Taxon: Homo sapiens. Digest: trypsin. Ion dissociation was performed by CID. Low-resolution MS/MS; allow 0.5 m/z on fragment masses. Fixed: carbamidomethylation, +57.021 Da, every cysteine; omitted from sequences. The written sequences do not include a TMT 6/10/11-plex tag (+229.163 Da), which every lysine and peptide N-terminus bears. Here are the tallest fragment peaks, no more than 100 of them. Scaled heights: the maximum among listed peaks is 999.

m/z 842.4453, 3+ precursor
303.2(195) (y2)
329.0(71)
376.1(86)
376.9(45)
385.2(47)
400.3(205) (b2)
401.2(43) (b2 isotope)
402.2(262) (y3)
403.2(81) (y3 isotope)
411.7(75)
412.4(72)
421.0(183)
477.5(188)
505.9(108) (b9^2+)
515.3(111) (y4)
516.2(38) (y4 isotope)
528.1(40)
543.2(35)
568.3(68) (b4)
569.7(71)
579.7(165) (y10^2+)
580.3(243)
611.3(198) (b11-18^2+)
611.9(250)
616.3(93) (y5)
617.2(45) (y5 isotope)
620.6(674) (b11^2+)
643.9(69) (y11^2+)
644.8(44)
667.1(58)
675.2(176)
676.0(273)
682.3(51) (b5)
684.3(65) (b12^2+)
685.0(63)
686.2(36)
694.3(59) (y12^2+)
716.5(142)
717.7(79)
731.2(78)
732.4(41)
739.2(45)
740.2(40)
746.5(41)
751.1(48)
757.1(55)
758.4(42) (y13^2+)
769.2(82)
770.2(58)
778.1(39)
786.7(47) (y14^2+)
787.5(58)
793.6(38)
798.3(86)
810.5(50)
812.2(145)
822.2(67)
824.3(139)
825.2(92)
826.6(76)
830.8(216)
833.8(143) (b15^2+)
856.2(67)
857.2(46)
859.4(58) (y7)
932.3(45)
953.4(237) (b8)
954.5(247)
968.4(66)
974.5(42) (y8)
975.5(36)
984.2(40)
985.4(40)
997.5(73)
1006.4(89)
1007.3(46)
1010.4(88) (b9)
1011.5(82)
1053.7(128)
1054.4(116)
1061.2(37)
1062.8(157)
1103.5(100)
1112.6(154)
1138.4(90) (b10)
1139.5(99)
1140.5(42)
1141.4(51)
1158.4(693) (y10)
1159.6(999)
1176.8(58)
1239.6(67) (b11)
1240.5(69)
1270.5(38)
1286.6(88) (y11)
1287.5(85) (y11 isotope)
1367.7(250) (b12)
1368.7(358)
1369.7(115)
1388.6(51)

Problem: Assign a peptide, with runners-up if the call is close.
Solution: VAPANSALGQTQPSDQDTLVQR
Match confidence: 99%

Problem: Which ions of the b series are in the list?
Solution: b2, b4, b5, b8, b9, b10, b11, b12 and b15.

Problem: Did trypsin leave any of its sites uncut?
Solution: Count: 0.